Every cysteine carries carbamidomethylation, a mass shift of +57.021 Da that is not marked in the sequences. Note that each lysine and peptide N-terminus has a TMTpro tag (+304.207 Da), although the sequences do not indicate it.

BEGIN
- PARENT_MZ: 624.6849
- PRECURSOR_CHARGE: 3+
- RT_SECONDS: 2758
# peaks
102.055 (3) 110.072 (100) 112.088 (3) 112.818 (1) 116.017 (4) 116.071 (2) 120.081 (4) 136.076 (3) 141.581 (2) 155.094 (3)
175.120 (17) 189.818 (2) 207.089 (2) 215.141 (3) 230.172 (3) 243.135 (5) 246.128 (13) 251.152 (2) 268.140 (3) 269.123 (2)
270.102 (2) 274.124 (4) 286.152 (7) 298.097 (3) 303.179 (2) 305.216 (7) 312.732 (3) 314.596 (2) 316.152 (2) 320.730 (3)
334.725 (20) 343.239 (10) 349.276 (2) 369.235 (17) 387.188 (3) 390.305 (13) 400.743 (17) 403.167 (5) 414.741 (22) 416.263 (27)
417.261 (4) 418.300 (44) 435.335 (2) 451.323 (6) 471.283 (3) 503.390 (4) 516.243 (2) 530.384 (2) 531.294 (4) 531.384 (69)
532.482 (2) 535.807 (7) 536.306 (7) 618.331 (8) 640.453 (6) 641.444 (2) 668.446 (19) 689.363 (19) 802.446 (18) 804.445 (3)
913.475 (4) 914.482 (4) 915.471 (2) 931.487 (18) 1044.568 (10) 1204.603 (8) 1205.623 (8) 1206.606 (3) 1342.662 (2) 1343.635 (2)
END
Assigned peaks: 175.120 (y1); 303.179 (y2); 416.263 (y3); 531.294 (y4); 689.363 (y6); 802.446 (y7); 931.487 (y8); 1044.568 (y9); 1204.603 (y10); 418.300 (b1); 531.384 (b2); 668.446 (b3); 334.725 (b3++); 414.741 (b4++); 471.283 (b5++); 535.807 (b6++); 286.152 (y2-NH3); 913.475 (y8-H2O); 390.305 (a1); 503.390 (a2); 640.453 (a3); 215.141 (LE-CO internal); 243.135 (LE internal); 246.128 (CL-CO internal); 251.152 (LH internal); 270.102 (HC-CO internal); 274.124 (CL internal); 298.097 (HC internal); 316.152 (SDI internal); 387.188 (LASD internal); 403.167 (CLE internal); 102.055 (immonium E); 110.072 (immonium H); 112.088 (immonium R-NH3); 305.216 (whole tag); 536.306 (b6++ M+1); 914.482 (y8-H2O M+1)
Interpretation: ILHCLELASDIQR
Confidence: secure
Calculated mass: 1871.0260 Da; Precursor error: +3.7 ppm; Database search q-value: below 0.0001; Source protein: Biliverdin reductase A (Blvra, Q9CY64); Residues: 277-289; Taxon: Mus musculus; Observed mass: 1871.033 Da; Order not shown by the fragments: A8-S9

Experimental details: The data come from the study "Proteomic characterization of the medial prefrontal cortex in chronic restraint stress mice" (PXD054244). Sampled organism(s): Mus musculus. Recorded for this sample: material: medial prefrontal cortex. enzyme=trypsin. Mass spectrometer used: Orbitrap Fusion Lumos.